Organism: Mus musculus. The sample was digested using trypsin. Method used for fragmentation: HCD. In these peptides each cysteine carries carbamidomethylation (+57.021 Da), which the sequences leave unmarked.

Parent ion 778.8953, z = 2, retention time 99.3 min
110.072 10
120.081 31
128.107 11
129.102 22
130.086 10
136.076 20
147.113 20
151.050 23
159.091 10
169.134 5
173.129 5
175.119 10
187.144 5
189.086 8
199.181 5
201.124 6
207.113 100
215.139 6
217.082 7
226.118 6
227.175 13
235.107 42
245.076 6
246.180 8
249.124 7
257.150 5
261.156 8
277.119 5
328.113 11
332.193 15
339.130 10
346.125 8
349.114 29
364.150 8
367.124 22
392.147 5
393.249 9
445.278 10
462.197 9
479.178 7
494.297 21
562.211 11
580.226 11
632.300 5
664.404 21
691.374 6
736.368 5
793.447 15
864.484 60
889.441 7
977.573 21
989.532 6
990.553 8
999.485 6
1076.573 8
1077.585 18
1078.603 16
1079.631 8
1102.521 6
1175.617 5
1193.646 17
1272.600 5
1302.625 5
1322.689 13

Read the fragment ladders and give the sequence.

The precursor appears at m/z 778.8953 with charge 2+; its neutral mass is 1555.776 Da.

The y ions, taken from the C-terminus, build up from water plus a proton (19.018):
y1 147.113: +128.095 = K
y2 246.180: +99.067 = V
y3 393.249: +147.069 = F
y4 494.297: +101.048 = T
y6 664.404: +170.107 = a mass that would fit A + V, or G + L/I
y7 793.447: +129.043 = a gap consistent with E
y8 864.484: +71.037 = A
y9 977.573: +113.089 = L/I
y10 1078.603: +101.030 = T
y11 1193.646: +115.043 = D
y12 1322.689: +129.043 = E
Last y ion to whole peptide (MH+): 234.09 = a mass that would fit A + Y, or F + S, or H + P

b series, read from the N-terminus, starting from a proton (1.007):
b2 235.107: +234.100 = a mass that would fit A + Y, or F + S, or H + P
b3 364.150: +129.043 = E
b4 479.178: +115.028 = D
b5 580.226: +101.048 = T

Reading, N- to C-terminus: <234.100>EDTLA<129.043><170.107>TFVK (unresolved stretches are given as masses). L = Leu or Ile.

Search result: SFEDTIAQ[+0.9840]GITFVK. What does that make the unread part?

SF weighs 234.100, for the gap of 234.100.
Q[+0.9840] weighs 129.043, for the gap of 129.043.
GI weighs 170.106, for the gap of 170.107.
Its calculated mass is 1555.777 Da, and the precursor gives 1555.776.

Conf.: 99%
Peak annotations:
mz,ion
207.113,a2
864.484,y8
235.107,b2
120.081,Imm-F
129.102,y1-H2O
977.573,y9
494.297,y4
664.404,y6
147.113,y1
1193.646,y11
1078.603,y10
793.447,y7
1322.689,y12
562.211,b5-H2O
580.226,b5
328.113,EDT-H2O internal
130.086,y1-NH3
393.249,y3
246.180,y2
364.150,b3
346.125,EDT internal
189.086,DT-CO internal
217.082,DT internal
479.178,b4
249.124,TF internal
215.139,TI internal
245.076,ED internal
1175.617,y11-H2O
277.119,FE internal
392.147,FED internal
187.144,TI-CO internal